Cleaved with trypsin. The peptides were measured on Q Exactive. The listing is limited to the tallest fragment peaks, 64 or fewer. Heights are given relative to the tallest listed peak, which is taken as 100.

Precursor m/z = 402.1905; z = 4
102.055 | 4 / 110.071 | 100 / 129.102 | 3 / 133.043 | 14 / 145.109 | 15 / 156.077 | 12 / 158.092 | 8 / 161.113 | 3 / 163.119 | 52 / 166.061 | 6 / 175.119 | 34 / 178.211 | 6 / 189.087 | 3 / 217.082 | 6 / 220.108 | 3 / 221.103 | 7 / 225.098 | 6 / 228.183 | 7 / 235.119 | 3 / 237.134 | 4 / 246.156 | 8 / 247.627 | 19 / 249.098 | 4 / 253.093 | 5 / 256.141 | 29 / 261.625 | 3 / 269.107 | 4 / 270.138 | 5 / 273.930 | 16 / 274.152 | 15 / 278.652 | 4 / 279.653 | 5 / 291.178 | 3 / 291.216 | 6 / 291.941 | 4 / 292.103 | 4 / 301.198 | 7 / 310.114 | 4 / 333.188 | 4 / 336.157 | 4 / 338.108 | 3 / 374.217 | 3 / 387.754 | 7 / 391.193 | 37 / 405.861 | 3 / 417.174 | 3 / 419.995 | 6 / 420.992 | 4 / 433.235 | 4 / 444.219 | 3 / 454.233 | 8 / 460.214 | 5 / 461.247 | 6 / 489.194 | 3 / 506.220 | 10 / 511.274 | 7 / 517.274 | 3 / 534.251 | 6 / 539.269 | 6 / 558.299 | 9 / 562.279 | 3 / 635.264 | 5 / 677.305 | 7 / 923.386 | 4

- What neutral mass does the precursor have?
  Applying (m/z − 1.00728) × 4 yields 1604.733 Da.

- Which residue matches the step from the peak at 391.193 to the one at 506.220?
  gap=115.027; residue=aspartate (D); residue mass=115.027

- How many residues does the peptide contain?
  10 residues in total.

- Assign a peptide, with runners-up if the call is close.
  [iTRAQ4plex]-EQHC[Carbamidomethyl]K[iTRAQ4plex]EDSER
Est. probability: 0.90

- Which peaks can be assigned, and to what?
  immonium H at 110.071 | y3 at 391.193 | y1 at 175.119 | b1 at 274.152 | tag ion at 145.109 | immonium C(cam) at 133.043 | y4 at 506.220 | y1-NH3 at 158.092 | a1 at 246.156 | y6^2 at 454.233 | a3 at 511.274 | int(C[Carbamidomethyl]K[iTRAQ4plex]ED) at 677.305 | y7^2 at 534.251 | b3 at 539.269 | int(SE) at 217.082 | y5 at 635.264 | b3^2 at 270.138 | int(C[Carbamidomethyl]K[iTRAQ4plex]) at 433.235 | immonium E at 102.055 | int(C[Carbamidomethyl]K[iTRAQ4plex]E) at 562.279 | a2 at 374.217 | int(K[iTRAQ4plex]ED) at 517.274 | b7^3 at 405.861 | b3-NH3^2 at 261.625 | int(SE-CO) at 189.087 | y4-NH3 at 489.194

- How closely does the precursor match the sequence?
  m/z calculated: 402.1937. Resulting error: -7.9 ppm.